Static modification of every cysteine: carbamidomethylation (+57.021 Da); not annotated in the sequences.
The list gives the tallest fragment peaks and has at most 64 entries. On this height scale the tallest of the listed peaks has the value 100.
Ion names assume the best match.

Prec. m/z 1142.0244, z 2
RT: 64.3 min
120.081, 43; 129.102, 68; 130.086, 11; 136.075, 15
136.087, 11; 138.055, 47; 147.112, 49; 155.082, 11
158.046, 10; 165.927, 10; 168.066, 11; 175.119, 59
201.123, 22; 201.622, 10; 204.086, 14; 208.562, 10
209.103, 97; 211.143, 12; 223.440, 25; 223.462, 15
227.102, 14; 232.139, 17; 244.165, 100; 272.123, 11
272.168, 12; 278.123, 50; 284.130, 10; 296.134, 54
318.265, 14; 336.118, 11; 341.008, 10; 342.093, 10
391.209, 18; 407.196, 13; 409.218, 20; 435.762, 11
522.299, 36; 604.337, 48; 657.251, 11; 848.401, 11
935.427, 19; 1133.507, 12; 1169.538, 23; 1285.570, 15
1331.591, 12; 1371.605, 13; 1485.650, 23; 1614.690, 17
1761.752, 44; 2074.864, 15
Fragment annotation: {"120.081": "immonium F", "175.119": "y1", "201.123": "int SL", "209.103": "b2", "232.139": "y2", "278.123": "b3-H2O", "296.134": "b3", "391.209": "b4-H2O", "409.218": "b4", "522.299": "b5", "604.337": "y6", "848.401": "y8", "935.427": "y9", "1133.507": "precursor-NH3^2+", "1169.538": "y11", "1331.591": "b12-NH3", "1371.605": "y13", "1485.650": "y14", "1614.690": "y15", "1761.752": "y16"}
Plausible peptides:
* AHSLLFENSDSFSEDTGTLGR [confident]
Chemical formula: C97H147N27O37; Calculated monoisotopic mass: 2282.0451 Da; Precursor mass error: -4.8 ppm; Protein's organism: Mus musculus; Order not shown by the fragments: A1-H2, S9-D10, S11-F12, E14-D15, T16-L19

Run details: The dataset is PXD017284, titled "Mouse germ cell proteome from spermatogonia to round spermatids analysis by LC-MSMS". Sampled organism(s): Mus musculus. Sample conditions: material: male germ cells; fraction: fraction 1. The protease used was trypsin. Instrument: Q Exactive HF, HCD.